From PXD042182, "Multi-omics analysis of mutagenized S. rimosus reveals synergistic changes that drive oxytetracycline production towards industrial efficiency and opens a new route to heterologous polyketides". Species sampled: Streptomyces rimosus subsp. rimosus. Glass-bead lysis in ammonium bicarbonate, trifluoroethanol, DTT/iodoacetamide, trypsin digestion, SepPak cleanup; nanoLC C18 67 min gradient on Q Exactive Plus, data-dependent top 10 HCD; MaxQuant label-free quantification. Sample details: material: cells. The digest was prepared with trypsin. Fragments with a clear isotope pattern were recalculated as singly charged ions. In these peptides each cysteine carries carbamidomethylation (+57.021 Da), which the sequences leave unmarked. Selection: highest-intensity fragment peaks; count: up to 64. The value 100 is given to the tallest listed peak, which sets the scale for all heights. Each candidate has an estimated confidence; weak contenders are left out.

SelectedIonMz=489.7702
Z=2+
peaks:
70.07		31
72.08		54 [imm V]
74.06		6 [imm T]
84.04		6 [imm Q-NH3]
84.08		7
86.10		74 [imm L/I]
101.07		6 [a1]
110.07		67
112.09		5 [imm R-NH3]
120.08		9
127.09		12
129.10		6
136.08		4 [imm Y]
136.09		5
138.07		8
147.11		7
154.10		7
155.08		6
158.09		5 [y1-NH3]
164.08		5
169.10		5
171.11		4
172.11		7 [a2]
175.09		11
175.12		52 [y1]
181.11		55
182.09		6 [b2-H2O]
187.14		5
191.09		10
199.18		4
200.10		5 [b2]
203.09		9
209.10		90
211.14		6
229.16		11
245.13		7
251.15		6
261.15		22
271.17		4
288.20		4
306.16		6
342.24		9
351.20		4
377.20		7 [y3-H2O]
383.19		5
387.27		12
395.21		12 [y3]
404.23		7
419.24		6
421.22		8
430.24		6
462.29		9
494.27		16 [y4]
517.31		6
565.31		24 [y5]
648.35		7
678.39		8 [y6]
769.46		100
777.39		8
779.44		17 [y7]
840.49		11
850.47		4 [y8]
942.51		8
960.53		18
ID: QATLAVYGR (prob. 0.99)
PTMs: none
Molecular formula: C43H71N13O13
Error: -3.7 ppm
Bond coverage: 7 of 8
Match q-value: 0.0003
Source protein: Phosphoribosylaminoimidazole-succinocarboxamide synthase (purC, A0ABY3Z2Z7)
Protein positions: 184-192
Organism: Streptomyces rimosus
Precursor neutral mass: 977.526 Da